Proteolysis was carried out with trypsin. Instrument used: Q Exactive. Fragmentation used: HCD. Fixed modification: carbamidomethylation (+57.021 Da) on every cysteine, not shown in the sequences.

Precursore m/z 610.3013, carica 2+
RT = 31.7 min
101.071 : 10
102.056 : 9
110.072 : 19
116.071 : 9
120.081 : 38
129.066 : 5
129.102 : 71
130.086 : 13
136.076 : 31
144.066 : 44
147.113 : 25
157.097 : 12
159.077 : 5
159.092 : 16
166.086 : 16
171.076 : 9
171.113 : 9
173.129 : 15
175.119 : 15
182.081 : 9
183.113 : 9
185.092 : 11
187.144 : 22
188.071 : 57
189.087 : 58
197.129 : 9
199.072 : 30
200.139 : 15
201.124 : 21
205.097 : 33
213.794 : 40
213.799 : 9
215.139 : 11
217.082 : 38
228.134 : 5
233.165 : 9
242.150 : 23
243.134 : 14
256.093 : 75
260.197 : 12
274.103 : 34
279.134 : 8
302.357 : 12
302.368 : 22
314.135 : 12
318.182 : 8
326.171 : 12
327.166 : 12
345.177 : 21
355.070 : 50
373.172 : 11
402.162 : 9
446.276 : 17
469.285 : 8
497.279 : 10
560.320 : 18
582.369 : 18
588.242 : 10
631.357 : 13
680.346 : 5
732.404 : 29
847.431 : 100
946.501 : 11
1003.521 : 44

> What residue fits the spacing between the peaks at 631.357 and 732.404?
The separation is 101.047, consistent with threonine (T) at residue mass 101.048.

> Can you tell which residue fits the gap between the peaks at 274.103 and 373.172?
Gap 99.069: valine (V), residue mass 99.068.

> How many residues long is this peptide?
The peptide has 11 residues.

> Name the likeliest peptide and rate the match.
DTGVDTANWLK
Confidence in the match: firm

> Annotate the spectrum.
129.102	y1-18
130.086	y1-17
147.113	y1
159.092	Imm-W
189.087	a2
199.072	b2-18
217.082	b2
256.093	b3-18
260.197	y2
274.103	b3
345.177	a4
373.172	b4
402.162	internal DTAN
446.276	y3
560.320	y4
631.357	y5
732.404	y6
847.431	y7
946.501	y8
1003.521	y9

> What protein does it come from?
M20/M25/M40 family metallo-hydrolase (JBJ86_04230, A0AAN5PGI4), residues 180 to 190.